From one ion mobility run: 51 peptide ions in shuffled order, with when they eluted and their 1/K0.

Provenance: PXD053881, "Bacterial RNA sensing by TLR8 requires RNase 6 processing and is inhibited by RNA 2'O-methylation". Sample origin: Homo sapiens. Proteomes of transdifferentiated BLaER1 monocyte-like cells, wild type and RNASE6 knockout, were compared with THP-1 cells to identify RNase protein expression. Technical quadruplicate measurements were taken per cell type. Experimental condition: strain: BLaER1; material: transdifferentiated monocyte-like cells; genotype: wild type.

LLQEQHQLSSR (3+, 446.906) RT 11.7 min; 1/K0 = 0.796
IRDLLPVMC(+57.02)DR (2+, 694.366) RT 52.2 min; 1/K0 = 0.935
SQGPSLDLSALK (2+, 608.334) RT 59.1 min; 1/K0 = 0.906
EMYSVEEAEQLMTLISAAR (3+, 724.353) RT 93.3 min; 1/K0 = 0.954
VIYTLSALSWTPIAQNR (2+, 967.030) RT 85.2 min; 1/K0 = 1.140
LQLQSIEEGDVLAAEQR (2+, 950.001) RT 73.5 min; 1/K0 = 1.200
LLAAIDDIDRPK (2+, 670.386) RT 47.7 min; 1/K0 = 1.003
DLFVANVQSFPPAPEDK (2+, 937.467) RT 75.0 min; 1/K0 = 1.141
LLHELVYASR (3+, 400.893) RT 34.2 min; 1/K0 = 0.742
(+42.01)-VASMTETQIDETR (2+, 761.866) RT 19.5 min; 1/K0 = 0.982
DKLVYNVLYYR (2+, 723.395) RT 60.7 min; 1/K0 = 0.989
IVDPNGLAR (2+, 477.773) RT 23.1 min; 1/K0 = 0.805
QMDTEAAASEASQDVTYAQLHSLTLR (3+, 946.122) RT 73.2 min; 1/K0 = 1.107
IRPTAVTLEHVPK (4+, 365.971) RT 27.0 min; 1/K0 = 0.727
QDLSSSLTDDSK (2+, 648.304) RT 24.9 min; 1/K0 = 0.940
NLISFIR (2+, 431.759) RT 74.6 min; 1/K0 = 0.786
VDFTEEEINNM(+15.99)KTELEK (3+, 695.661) RT 46.1 min; 1/K0 = 0.871
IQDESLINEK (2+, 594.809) RT 26.2 min; 1/K0 = 0.926
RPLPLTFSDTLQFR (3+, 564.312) RT 73.0 min; 1/K0 = 0.801
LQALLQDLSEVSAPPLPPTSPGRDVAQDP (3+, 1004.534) RT 87.8 min; 1/K0 = 1.057
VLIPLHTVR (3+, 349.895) RT 37.1 min; 1/K0 = 0.743
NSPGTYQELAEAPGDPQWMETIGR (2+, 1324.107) RT 77.9 min; 1/K0 = 1.290
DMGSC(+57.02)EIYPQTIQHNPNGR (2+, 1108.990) RT 39.0 min; 1/K0 = 1.183
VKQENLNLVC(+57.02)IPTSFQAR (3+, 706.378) RT 68.3 min; 1/K0 = 0.886
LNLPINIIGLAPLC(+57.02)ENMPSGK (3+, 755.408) RT 90.9 min; 1/K0 = 0.887
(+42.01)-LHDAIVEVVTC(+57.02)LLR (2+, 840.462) RT 94.8 min; 1/K0 = 1.095
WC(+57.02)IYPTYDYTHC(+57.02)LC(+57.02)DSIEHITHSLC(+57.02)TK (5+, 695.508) RT 86.4 min; 1/K0 = 0.903
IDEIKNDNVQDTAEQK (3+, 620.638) RT 17.5 min; 1/K0 = 0.831
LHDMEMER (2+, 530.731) RT 10.4 min; 1/K0 = 0.866
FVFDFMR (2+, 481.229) RT 77.8 min; 1/K0 = 0.804
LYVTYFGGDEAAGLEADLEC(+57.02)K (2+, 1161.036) RT 83.7 min; 1/K0 = 1.232
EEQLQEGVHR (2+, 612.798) RT 8.4 min; 1/K0 = 0.869
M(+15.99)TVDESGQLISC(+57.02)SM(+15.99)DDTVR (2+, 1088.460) RT 43.4 min; 1/K0 = 1.177
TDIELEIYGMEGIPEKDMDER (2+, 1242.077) RT 77.5 min; 1/K0 = 1.325
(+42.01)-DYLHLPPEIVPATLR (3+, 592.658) RT 84.8 min; 1/K0 = 0.865
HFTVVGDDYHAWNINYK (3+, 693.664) RT 59.7 min; 1/K0 = 0.945
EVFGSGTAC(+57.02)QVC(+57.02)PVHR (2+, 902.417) RT 32.6 min; 1/K0 = 1.093
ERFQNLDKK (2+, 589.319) RT 6.8 min; 1/K0 = 0.892
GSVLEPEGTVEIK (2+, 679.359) RT 46.4 min; 1/K0 = 0.957
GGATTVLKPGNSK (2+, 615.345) RT 7.8 min; 1/K0 = 0.931
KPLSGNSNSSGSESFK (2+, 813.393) RT 7.7 min; 1/K0 = 1.022
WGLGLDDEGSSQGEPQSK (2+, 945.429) RT 52.2 min; 1/K0 = 1.090
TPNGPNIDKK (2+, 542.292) RT 6.7 min; 1/K0 = 0.865
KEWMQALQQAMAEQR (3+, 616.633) RT 69.8 min; 1/K0 = 0.856
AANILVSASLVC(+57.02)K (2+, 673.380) RT 61.4 min; 1/K0 = 0.946
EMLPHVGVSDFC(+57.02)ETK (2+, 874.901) RT 56.0 min; 1/K0 = 1.070
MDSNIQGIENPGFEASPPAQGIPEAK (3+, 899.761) RT 68.3 min; 1/K0 = 0.961
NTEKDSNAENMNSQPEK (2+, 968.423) RT 6.5 min; 1/K0 = 1.097
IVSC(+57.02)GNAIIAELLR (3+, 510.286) RT 85.2 min; 1/K0 = 0.815
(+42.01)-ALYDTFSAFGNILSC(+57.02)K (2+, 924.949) RT 90.8 min; 1/K0 = 1.128
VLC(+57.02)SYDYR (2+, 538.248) RT 23.2 min; 1/K0 = 0.860